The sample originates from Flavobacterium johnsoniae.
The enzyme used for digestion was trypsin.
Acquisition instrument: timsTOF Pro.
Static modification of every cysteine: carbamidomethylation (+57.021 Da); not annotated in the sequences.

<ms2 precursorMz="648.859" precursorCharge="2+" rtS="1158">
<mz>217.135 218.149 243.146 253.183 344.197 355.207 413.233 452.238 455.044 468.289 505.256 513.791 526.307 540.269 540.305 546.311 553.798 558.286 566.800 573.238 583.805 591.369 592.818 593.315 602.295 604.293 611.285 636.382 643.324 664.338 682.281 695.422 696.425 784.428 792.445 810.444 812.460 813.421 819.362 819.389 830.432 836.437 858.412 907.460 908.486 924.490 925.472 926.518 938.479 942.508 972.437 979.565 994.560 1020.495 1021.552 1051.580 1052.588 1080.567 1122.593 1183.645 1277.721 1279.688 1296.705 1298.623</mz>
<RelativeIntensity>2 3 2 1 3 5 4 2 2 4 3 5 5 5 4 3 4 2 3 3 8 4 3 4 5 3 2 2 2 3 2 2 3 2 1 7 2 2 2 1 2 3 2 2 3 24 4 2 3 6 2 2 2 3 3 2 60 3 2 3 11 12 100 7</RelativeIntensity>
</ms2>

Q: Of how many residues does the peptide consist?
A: It contains 11 residues.

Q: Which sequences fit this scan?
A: LMKNDNLLHAK [99%]

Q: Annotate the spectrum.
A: 218.149 = y2 | 355.207 = y3 | 468.289 = y4 | 695.422 = y6 | 810.444 = y7 | 924.490 = y8 | 1052.588 = y9 | 602.295 = b5 | 942.508 = b8 | 792.445 = y7-18 | 907.460 = y8-17 | 583.805 = y10-17^2 | 925.472 = b8-17 | 566.800 = b10-18^2 | 217.135 = a2 | 1296.705 = parent

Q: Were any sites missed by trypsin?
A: 1 altogether: after K3.

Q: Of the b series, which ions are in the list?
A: b5 and b8.